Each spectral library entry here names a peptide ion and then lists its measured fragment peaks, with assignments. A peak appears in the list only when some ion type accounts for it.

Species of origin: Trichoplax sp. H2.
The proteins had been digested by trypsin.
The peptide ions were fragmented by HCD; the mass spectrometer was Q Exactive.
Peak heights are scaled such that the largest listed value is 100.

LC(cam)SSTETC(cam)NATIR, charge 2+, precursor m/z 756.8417
175.118|26 y(1)
246.127|10 a(2)
274.121|71 b(2)
361.151|9 b(3)
389.250|8 y(3)
574.331|6 y(5)
734.357|8 y(6)
835.408|42 y(7)
964.446|30 y(8)
1065.486|22 y(9)
1152.519|41 y(10)
1239.563|100 y(11)
Est. probability: 99%

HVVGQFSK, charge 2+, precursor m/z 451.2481
72.081|9 imm. V
84.045|6 imm. Q-NH3
84.081|24 imm. K-NH3
101.071|3 imm. Q
101.108|1 imm. K
110.072|100 imm. H
120.081|30 imm. F
129.102|27 y(1)-H2O
130.086|13 y(1)-NH3
147.113|18 y(1)
186.089|2 int. GQ
207.111|2 int. FS-CO
209.140|60 a(2)
216.134|5 y(2)-H2O
217.117|1 y(2)-NH3
234.145|16 y(2)
235.107|1 int. FS
237.135|42 b(2)
285.156|5 int. VGQ
318.191|6 b(3)-H2O
336.204|4 b(3)
381.213|7 y(3)
442.239|2 prec-H2O++
521.280|8 b(5)
566.295|10 y(5)
665.360|17 y(6)
764.425|5 y(7)
Est. probability: 99%

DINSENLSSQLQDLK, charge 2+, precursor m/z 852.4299
129.102|20 y(1)-H2O
130.086|14 y(1)-NH3
147.113|26 y(1)
174.087|5 int. NS-CO
201.123|100 a(2)
202.081|9 int. NS
216.098|7 int. SQ
228.132|6 int. IN
229.119|41 b(2)
244.091|9 int. EN
260.196|23 y(2)
313.113|6 int. NSE-H2O
331.123|5 int. NSE
343.160|27 b(3)
375.222|22 y(3)
412.178|8 b(4)-H2O
430.192|8 b(4)
444.206|4 int. INSE
486.256|6 y(4)-NH3
503.280|17 y(4)
541.222|7 b(5)-H2O
616.364|16 y(5)
744.423|8 y(6)
786.358|6 b(7)
831.459|36 y(7)
918.488|67 y(8)
1031.570|10 y(9)
1145.618|20 y(10)
1274.650|6 y(11)
1361.679|9 y(12)
Est. probability: 99%

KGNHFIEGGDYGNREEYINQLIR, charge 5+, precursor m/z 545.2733
199.179|18 int. LI-CO
227.174|10 int. LI
228.133|7 int. IN
243.107|13 int. NQ
271.174|13 y(2)-NH3
288.201|100 y(2)
292.649|13 b(5)++
349.191|15 b(6)++
401.284|78 y(3)
405.199|7 b(7)-NH3++
413.712|26 b(7)++
420.196|7 b(4)-NH3
437.223|24 b(4)
442.222|10 b(8)++
470.733|12 b(9)++
512.316|20 y(4)-NH3
519.732|6 b(10)-NH3++
528.246|38 b(10)++
529.342|53 y(4)
558.922|9 b(15)+++
559.257|11 b(15)+++ iso1
584.292|18 b(5)
601.936|51 b(16)+++
609.776|7 b(11)++
626.359|38 y(5)-NH3
643.385|83 y(5)
697.374|13 b(6)
826.414|10 b(7)
837.876|7 b(15)++
893.397|9 b(16)-H2O++
893.892|15 b(16)-NH3++
902.400|97 b(16)++
975.422|7 b(17)-NH3++
983.932|42 b(17)++
1040.481|6 b(18)++
1055.484|14 b(10)
Est. probability: 99%